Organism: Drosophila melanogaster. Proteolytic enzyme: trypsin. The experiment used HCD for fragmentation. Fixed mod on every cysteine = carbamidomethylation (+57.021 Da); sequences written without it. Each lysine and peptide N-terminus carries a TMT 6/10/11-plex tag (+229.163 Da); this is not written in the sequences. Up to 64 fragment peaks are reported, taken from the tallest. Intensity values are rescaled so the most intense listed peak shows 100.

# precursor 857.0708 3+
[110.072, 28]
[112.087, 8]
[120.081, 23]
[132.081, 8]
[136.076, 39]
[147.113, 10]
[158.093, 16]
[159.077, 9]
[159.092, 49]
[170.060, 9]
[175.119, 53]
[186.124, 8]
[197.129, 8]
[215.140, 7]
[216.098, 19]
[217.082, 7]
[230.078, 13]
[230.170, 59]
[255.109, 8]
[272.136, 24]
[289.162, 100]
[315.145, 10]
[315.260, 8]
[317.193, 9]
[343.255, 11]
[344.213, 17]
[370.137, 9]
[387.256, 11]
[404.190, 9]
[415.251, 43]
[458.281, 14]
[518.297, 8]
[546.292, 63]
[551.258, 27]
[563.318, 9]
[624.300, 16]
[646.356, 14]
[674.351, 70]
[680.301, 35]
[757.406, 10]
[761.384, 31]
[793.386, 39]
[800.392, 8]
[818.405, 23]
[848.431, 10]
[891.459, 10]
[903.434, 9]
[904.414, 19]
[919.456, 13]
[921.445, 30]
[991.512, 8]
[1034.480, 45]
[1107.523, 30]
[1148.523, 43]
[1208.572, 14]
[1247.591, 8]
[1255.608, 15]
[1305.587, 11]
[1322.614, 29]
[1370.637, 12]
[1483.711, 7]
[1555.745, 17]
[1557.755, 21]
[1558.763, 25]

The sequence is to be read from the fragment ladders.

Converting the precursor at m/z 857.0708 (3+) to neutral mass gives 2568.191 Da.

We read the y series from the C-terminus, starting from water plus a proton (19.018):
y1 175.119: +156.101 = R
y2 289.162: +114.043 = N
y3 404.190: +115.028 = D
y4 551.258: +147.068 = F
y5 680.301: +129.043 = E
y6 793.386: +113.085 = L/I
y7 921.445: +128.059 = Q
y8 1107.523: +186.078 = W
y9 1208.572: +101.049 = T
y10 1322.614: +114.042 = N
Whole peptide (MH+) minus the last y ion: 1246.58 = an open gap

The b-ion series, read from the N-terminus, with a start of 1.007 (one proton):
b1 344.213: +343.206 = N with the terminal +229.16
b2 415.251: +71.038 = A
b3 546.292: +131.041 = M
b4 674.351: +128.059 = Q
b5 761.384: +87.033 = S
b6 818.405: +57.021 = G
b7 919.456: +101.051 = T
b8 1034.480: +115.024 = D
b9 1148.523: +114.043 = N
b10 1247.591: +99.068 = V

NAMQSGTDNVNTWQIEFDNR is the matched peptide, and its calculated mass is 2568.187 Da. These steps cannot tell L from I.

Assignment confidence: 0.99
Assignments: 112.087 (imm R-NH3), 120.081 (imm F), 158.093 (y1-NH3), 159.077 (internal GT), 159.092 (imm W), 175.119 (y1), 216.098 (internal QS), 217.082 (internal TD), 230.078 (internal DN), 230.170 (whole tag), 272.136 (y2-NH3), 289.162 (y2), 315.145 (internal WQ), 344.213 (b1), 387.256 (a2), 404.190 (y3), 415.251 (b2), 518.297 (a3), 546.292 (b3), 551.258 (y4), 646.356 (a4), 674.351 (b4), 680.301 (y5), 761.384 (b5), 793.386 (y6), 800.392 (b6-H2O), 818.405 (b6), 891.459 (a7), 903.434 (y7-H2O), 904.414 (y7-NH3), 919.456 (b7), 921.445 (y7), 1034.480 (b8), 1107.523 (y8), 1148.523 (b9), 1208.572 (y9), 1247.591 (b10), 1305.587 (y10-NH3), 1322.614 (y10)